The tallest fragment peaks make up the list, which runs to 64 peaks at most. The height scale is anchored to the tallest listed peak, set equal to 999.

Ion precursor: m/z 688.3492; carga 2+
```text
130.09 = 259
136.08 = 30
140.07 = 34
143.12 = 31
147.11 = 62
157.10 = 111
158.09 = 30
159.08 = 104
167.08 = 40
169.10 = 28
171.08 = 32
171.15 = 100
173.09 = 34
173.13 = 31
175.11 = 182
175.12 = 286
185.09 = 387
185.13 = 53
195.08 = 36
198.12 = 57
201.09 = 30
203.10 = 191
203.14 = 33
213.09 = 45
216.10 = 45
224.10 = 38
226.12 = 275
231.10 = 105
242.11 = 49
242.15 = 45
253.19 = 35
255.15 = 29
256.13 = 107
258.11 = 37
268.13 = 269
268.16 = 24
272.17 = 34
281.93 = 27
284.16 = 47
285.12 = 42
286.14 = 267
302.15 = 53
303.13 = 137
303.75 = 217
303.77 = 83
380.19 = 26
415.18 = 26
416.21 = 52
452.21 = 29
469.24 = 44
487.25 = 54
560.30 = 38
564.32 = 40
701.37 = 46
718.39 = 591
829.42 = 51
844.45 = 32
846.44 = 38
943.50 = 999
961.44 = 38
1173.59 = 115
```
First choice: TTTEPQPGFLER (0.99)
Chemical formula: C60H94N16O21 | Monoisotopic mass: 1374.6779 Da | Organism: Equus caballus | Measured neutral mass: 1374.684 Da
Peak assignments: 175.12 = y_1+, 564.32 = y_4+, 718.39 = y_6+, 846.44 = y_7+, 943.50 = y_8+, 1173.59 = y_10+, 203.10 = b_2+, 158.09 = y_1-NH3+, 701.37 = y_6-NH3+, 829.42 = y_7-NH3+, 185.09 = b_2-H2O+, 286.14 = b_3-H2O+, 415.18 = b_4-H2O+, 175.11 = a_2+, 198.12 = int PQ-CO, 213.09 = int TE-H2O, 226.12 = int PQ, 231.10 = int TE, 302.15 = int PGF, 380.19 = int PQPG, 452.21 = int EPQP

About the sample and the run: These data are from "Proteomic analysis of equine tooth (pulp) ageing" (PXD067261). Source species: Equus caballus. The sample: material: dental pulp of cheek tooth; extract: guanidine hydrochloride extract. The digesting enzyme was trypsin. Mass spectrometer used: Q Exactive HF.